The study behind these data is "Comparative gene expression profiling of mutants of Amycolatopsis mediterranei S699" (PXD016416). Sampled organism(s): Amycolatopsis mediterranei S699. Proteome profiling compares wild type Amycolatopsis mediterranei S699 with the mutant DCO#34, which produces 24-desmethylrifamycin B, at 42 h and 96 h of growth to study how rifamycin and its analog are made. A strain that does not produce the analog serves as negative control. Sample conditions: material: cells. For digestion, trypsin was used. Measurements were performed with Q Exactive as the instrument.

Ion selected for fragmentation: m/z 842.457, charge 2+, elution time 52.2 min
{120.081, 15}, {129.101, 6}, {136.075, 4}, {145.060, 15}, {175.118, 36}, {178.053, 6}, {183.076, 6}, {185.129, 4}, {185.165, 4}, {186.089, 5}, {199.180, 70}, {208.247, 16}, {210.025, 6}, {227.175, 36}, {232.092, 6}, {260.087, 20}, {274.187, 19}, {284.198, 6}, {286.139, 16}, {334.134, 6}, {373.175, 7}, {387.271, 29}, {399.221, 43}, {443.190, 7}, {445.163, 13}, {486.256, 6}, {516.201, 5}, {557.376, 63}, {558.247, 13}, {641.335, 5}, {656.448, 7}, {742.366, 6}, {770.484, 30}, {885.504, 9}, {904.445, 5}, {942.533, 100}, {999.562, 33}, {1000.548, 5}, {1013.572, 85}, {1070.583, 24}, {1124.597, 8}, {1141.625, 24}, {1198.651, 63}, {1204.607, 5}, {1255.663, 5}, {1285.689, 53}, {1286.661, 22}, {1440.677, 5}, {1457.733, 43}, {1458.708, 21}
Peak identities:
int SG	145.060
y1	175.118
int GQ	186.089
a2	199.180
b2	227.175
int D[Carbamidomethyl]S-CO	232.092
int D[Carbamidomethyl]S	260.087
y2	274.187
int GLL	284.198
int LD[Carbamidomethyl]	286.139
y3	387.271
b3	399.221
int D[Carbamidomethyl]SGQ	445.163
b4	486.256
y5	557.376
y6	656.448
b7	742.366
y7	770.484
y8	885.504
y9	942.533
y10	1013.572
y11-NH3	1124.597
y11	1141.625
y12	1198.651
y13	1285.689
y14	1457.733
Rank 1: LLD[Carbamidomethyl]SGQAGDNVGLLVR (probable)
Intensity explained: 77% | Stretches of unproven order: G12-L13